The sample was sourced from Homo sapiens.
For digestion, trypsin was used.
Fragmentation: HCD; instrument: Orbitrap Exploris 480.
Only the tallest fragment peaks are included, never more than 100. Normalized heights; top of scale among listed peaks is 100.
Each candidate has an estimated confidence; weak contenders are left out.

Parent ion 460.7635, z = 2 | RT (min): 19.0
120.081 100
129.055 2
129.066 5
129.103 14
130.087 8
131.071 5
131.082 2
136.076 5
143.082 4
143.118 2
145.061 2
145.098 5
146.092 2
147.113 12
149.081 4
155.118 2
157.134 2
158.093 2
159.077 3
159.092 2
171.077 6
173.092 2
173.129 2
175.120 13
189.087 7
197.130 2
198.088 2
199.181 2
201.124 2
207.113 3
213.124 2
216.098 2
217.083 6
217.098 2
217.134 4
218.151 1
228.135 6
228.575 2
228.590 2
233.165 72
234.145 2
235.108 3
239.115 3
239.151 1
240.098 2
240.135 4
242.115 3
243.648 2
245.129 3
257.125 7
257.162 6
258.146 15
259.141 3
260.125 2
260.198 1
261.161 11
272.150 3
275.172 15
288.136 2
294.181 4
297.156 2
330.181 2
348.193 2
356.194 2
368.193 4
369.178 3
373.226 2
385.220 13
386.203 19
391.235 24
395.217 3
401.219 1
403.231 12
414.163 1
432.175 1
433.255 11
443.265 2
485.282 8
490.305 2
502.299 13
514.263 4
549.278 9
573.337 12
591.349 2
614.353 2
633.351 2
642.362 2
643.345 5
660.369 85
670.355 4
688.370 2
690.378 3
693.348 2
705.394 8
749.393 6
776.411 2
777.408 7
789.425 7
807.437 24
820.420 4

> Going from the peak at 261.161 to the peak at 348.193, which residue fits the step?
Subtraction gives 87.032, which matches the residue mass of serine (S) (87.032).

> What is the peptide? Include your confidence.
1) LFSAVQQK, confident

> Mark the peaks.
120.081 imm. F, 660.369 y6, 233.165 a2, 807.437 y7, 386.203 y3-NH3, 275.172 y2, 258.146 y2-NH3, 129.103 y1-H2O, 502.299 y4, 385.220 y3-H2O, 573.337 y5, 403.231 y3, 147.113 y1, 261.161 b2, 130.087 y1-NH3, 257.125 int QQ, 789.425 y7-H2O, 228.135 int VQ, 257.162 y2-H2O, 643.345 y6-NH3, 159.077 int SA, 207.113 int FS-CO, 235.108 int FS, 395.217 y7-H2O++, 131.082 int SA-CO, 330.181 b3-H2O, 642.362 y6-H2O, 217.098 int FS-H2O, 356.194 int VQQ, 348.193 b3, 401.219 b4-H2O

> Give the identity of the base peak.
m/z 120.081, ion imm. F, the immonium ion of phenylalanine.

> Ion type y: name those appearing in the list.
y1, y2, y3, y4, y5, y6 and y7.